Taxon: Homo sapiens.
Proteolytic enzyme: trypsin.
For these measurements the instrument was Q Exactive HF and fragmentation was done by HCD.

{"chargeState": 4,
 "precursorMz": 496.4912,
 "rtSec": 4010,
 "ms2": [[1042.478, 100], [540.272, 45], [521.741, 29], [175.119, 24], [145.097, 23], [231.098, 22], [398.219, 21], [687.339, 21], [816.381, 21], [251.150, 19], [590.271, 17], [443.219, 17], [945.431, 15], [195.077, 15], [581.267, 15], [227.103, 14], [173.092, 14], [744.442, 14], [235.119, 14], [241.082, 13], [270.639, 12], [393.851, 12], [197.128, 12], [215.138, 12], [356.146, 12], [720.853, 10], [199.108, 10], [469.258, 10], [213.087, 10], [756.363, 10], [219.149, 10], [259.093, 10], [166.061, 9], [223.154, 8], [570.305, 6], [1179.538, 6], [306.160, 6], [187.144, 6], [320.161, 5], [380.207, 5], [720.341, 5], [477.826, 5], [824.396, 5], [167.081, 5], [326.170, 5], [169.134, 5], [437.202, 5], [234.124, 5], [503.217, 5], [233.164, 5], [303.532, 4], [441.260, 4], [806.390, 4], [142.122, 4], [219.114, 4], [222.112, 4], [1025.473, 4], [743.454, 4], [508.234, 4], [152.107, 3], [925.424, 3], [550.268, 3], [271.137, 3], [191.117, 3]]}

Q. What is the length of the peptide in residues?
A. Peptide length = 16 residues.

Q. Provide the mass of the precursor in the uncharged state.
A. Neutral mass: 1981.936 Da; formula: (m/z − 1.00728) × 4.

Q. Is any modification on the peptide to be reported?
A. No reportable modification.

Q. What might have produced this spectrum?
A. EELTAFLHPEEFPHMR [near certain]

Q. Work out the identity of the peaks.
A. y1 +R = 175.119; y2 +M = 306.160; y3 +H = 443.219; y3++ = 222.112; y4 +P = 540.272; y4++ = 270.639; y5 +F = 687.339; y6 +E = 816.381; y7 +E = 945.431; y8 +P = 1042.478; y8++ = 521.741; y9 +H = 1179.538; y9++ = 590.271; y9+++ = 393.851; y11++ +FL = 720.341; y13++ +TA = 806.390; b2 +EE = 259.093; y9-H2O++ = 581.267; b2-H2O = 241.082; a2 = 231.098; TA-CO internal = 145.097; TA internal = 173.092; LT-CO internal = 187.144; AF-CO internal = 191.117; LT-H2O internal = 197.128; PE-CO internal = 199.108; LT internal = 215.138; AF internal = 219.114; LH-CO internal = 223.154; PE internal = 227.103; HP internal = 235.119; LH internal = 251.150; TAF internal = 320.161; PEE internal = 356.146; FLH internal = 398.219; AFLH internal = 469.258; PEEF internal = 503.217

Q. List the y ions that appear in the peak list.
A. y1, y2, y3, y4, y5, y6, y7, y8, y9, y11 and y13.

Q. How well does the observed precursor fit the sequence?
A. theoretical_mz=496.4912; error=0.0 ppm.

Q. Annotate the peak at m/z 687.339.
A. Assignment for m/z 687.339: y5, i.e. the last 5 residues (FPHMR), charge 1+.

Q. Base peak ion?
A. m/z 1042.478 = y8; the last 8 residues (PEEFPHMR), charge 1+.